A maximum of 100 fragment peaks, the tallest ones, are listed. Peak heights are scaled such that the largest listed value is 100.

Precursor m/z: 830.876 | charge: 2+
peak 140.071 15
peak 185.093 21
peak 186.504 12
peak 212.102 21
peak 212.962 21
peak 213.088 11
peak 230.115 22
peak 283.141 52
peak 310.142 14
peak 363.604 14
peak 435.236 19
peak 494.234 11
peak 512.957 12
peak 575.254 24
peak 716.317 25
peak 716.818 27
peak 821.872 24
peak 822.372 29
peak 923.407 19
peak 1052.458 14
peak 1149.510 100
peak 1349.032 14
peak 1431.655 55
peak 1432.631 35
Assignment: QTPANPETEEEPYR (probable)
PTMs: none | Calculated mass: 1659.7376 Da | Intensity explained: 77% | Backbone bonds with an ion: 6 of 13 | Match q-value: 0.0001 | Protein match: Metaxin-1 (MTX1, Q2TBS1) | Protein positions: 254-267 | Precursor neutral mass: 1659.737 Da | Residues the ladder does not order: Q1-T2, P3-N5, P12-R14
Fragment annotation:
b2-H2O	212.10
b2-NH3	213.09
b2	230.12
int. PAN	283.14
b3-NH3	310.14
y3	435.24
b5-H2O	494.23
y9++	575.25
y12++	716.32
y12++ iso1	716.82
p-H2O++	821.87
y6	822.37
y7	923.41
y8	1052.46
y9	1149.51
y12	1431.66

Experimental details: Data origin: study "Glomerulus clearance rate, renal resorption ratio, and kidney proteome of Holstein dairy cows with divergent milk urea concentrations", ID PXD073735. Organism: Bos taurus. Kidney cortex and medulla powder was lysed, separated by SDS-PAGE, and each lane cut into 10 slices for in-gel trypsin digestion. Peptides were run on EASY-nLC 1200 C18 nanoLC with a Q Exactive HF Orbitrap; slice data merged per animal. Recorded for this sample: strain: German Holstein; material: kidney cortex and medulla; medium: total mixed ration, 15% crude protein. Digestion was done with trypsin. The peptides were measured on Q Exactive HF.